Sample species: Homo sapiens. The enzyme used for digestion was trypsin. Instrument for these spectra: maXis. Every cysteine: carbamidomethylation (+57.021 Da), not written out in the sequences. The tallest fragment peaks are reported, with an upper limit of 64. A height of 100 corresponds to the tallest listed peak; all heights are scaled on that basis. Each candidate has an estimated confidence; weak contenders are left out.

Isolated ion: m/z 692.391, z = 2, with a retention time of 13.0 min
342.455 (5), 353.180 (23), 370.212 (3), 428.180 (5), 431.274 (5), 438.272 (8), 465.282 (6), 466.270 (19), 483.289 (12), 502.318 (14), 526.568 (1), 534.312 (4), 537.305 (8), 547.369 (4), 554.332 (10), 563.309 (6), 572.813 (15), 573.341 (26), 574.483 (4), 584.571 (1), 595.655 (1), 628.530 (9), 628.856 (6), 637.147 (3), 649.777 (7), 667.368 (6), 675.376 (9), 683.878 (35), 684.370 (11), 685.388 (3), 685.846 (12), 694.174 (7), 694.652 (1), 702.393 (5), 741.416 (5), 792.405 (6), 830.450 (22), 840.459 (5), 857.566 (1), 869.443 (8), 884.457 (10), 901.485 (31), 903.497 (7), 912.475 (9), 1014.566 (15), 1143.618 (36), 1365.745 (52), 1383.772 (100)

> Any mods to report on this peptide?
No, none to report.

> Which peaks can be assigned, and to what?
{"431.274": "y3", "502.318": "y4", "573.341": "y5", "702.393": "y6", "830.450": "y7", "901.485": "y8", "1014.566": "y9", "370.212": "b3", "483.289": "b4", "554.332": "b5", "684.370": "y6-18", "884.457": "y8-17", "563.309": "y10-17(2+)", "353.180": "b3-17", "465.282": "b4-18", "466.270": "b4-17", "537.305": "b5-17", "683.878": "prec-17(2+)", "1383.772": "prec"}

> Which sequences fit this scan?
QLQLAQEAAQKR
Posterior probability: 99%
Lower-ranked matches: n/a

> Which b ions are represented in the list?
b3, b4 and b5.